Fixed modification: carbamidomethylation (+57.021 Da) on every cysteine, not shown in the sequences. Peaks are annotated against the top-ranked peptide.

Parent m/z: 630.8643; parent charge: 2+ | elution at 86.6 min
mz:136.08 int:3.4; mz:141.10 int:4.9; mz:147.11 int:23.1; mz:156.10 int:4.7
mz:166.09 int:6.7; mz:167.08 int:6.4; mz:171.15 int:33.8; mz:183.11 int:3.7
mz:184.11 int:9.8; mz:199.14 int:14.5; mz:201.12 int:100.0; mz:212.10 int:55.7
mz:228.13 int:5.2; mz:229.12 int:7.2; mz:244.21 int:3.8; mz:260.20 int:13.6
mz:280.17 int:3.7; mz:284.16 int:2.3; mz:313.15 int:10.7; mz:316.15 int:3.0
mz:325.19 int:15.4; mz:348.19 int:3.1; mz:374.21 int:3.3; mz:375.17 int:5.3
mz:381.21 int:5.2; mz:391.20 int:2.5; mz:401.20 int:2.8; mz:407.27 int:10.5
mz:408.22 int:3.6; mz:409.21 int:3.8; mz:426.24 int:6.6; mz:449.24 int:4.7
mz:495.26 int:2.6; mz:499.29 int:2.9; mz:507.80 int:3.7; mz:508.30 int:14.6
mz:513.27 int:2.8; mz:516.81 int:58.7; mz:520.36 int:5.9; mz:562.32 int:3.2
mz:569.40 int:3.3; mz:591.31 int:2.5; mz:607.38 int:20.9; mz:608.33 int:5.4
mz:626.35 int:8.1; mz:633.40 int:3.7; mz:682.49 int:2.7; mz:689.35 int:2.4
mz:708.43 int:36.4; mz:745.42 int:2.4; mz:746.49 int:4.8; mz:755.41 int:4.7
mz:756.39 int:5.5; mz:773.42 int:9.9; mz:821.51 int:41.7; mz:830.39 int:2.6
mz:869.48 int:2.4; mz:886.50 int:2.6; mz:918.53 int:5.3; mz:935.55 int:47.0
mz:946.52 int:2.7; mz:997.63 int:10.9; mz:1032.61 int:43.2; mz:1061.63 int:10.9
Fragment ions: 147.11 y_1, 184.11 int PN-CO, 201.12 a_2, 212.10 int PN, 228.13 int NL, 229.12 b_2, 260.20 y_2, 325.19 int IPN, 348.19 int SLF, 407.27 y_3, 426.24 int PNLT, 449.24 int TSLF, 507.80 y_9-H2O++, 508.30 y_9-NH3++, 513.27 int PNLTS, 516.81 y_9++, 607.38 y_5, 626.35 int PNLTSL, 708.43 y_6, 821.51 y_7, 918.53 y_8-NH3, 935.55 y_8, 1032.61 y_9
Best hit: DIPNLTSLFIK
Match confidence: 99%
Monoisotopic mass: 1259.7125 Da | Mass error: +1.2 ppm | Bonds covered: 8 of 10 | Protein's organism: Entamoeba histolytica | Observed mass: 1259.714 Da | Residues whose order the peaks leave open: D1-I2, S7-L8

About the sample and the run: The biological material was derived from Entamoeba histolytica HM-1:IMSS. The sample: strain: HM-1:IMSS; material: trophozoites; genotype: empty vector (pEhEx-HA mock); treatment: DSP crosslinking; medium: BIS medium; extract: anti-HA co-immunoprecipitation eluate. enzyme=trypsin. The mass spectrometer was Orbitrap Fusion Lumos.